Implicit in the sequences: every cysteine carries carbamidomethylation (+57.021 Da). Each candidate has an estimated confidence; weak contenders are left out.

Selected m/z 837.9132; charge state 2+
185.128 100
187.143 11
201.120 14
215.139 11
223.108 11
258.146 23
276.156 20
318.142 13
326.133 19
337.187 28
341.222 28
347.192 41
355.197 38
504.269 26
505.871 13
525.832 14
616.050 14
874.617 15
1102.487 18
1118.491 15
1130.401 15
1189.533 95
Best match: LASTIADNQEQDLEK
Reliability: 90%
Modified residues: none
Elemental formula: C69H115N19O29
Theoretical neutral mass: 1673.8108 Da
Precursor error: +0.6 ppm
Assignments:
185.128 100 b2
187.143 11 int TI-CO
201.120 14 ?
215.139 11 int TI
223.108 11 ?
258.146 23 y2-H2O
276.156 20 y2
318.142 13 ?
326.133 19 ?
337.187 28 ?
341.222 28 ?
347.192 41 ?
355.197 38 b4-H2O
504.269 26 y4
505.871 13 ?
525.832 14 ?
616.050 14 ?
874.617 15 ?
1102.487 18 ?
1118.491 15 y9
1130.401 15 ?
1189.533 95 y10

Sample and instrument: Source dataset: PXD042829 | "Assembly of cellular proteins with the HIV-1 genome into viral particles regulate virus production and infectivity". organism=Homo sapiens. Experimental condition: strain: SupT1; material: whole-cell lysate; dataset: whole-cell proteome. Cleaved with trypsin. Which instrument? Q Exactive. Fragment m/z values are singly charged equivalents where a charge could be assigned, and as recorded otherwise.